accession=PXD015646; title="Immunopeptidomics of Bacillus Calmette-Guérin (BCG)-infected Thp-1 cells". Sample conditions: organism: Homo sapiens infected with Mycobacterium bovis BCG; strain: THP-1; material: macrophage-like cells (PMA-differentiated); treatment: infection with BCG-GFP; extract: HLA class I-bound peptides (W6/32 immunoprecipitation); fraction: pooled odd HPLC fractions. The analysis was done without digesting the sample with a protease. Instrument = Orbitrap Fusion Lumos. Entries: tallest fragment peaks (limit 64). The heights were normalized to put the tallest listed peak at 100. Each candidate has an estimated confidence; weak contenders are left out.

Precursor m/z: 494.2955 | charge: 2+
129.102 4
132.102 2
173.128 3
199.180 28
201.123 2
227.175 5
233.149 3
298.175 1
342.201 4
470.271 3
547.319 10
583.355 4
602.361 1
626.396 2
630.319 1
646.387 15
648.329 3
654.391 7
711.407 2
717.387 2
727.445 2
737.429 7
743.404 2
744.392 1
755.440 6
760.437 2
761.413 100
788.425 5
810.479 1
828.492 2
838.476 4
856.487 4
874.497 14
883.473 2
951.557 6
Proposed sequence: LIDVARTSL
Reliability: uncertain
Competing matches: LLDVARTSL [uncertain]
Measured neutral mass: 986.576 Da
Assigned peaks under the best match: y1 132.102, a2 199.180, y2-H2O 201.123, b2 227.175, b3 342.201, y5 547.319, y6 646.387, y7-H2O 743.404, y7-NH3 744.392, y7 761.413, a8 828.492, b8-H2O 838.476, b8 856.487, y8 874.497